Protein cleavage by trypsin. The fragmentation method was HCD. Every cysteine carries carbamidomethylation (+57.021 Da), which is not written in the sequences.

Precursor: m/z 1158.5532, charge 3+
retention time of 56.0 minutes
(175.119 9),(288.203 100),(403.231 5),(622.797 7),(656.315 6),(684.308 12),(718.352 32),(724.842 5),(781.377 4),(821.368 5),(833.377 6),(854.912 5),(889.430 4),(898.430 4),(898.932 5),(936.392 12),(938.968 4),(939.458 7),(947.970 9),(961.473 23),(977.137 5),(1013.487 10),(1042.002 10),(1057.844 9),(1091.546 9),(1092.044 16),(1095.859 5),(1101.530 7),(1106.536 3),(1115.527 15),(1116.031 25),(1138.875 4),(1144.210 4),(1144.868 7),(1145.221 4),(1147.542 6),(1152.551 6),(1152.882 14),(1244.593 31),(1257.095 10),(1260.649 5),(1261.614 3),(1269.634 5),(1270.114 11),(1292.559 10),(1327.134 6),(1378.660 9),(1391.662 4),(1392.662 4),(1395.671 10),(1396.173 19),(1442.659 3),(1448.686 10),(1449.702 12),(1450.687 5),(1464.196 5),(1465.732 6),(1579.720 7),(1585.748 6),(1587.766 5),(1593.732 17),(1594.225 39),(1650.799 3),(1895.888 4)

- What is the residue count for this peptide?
  29 residues.

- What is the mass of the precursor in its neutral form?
  By the relation M = (m/z − 1.00728) × 3, M is 3472.638 Da.

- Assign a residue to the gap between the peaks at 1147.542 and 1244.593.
  With a residue mass of 97.053, proline (P) matches the gap of 97.051.

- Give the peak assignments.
  175.119 is y1 +R, 288.203 is y2 +I, 403.231 is y3 +D, 718.352 is y5 +WE, 833.377 is y6 +D, 961.473 is y7 +K, 1147.542 is y9 +AD, 1244.593 is y10 +P, 622.797 is y10^2, 1391.662 is y11 +F, 1579.720 is y13 +MG, 1091.546 is y18^2, 1269.634 is y21^2 +QLD, 1327.134 is y22^2 +D, 1395.671 is y23^2 +H, 1464.196 is y24^2 +H, 1057.844 is y26^3 +PF, 1095.859 is y27^3 +N, 684.308 is b6, 821.368 is b7 +H, 936.392 is b8 +D, 1292.559 is b11 +QLD, 1448.686 is b12 +R, 724.842 is b12^2, 781.377 is b13^2 +I, 854.912 is b14^2 +F, 898.430 is b15^2 +S, 947.970 is b16^2 +V, 1013.487 is b17^2 +M, 1042.002 is b18^2 +G, 1115.527 is b19^2 +F, 1257.095 is b22^2 +PAD, 1378.660 is b24^2 +KD, 1593.732 is b27^2 +WED, 1895.888 is y16-NH3, 889.430 is b15-H2O^2, 938.968 is b16-H2O^2, 939.458 is b16-NH3^2, 1106.536 is b19-H2O^2, 656.315 is a6, 1152.551 is precursor-H2O^3, 1152.882 is precursor-NH3^3, 898.932 is b15^2 13C, 1092.044 is y18^2 13C, 1116.031 is b19^2 13C, 1392.662 is y11 13C, 1396.173 is y23^2 13C, 1594.225 is b27^2 13C

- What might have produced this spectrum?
  TSNPFHHDQLDRIFSVMGFPADKDWEDIR, 99%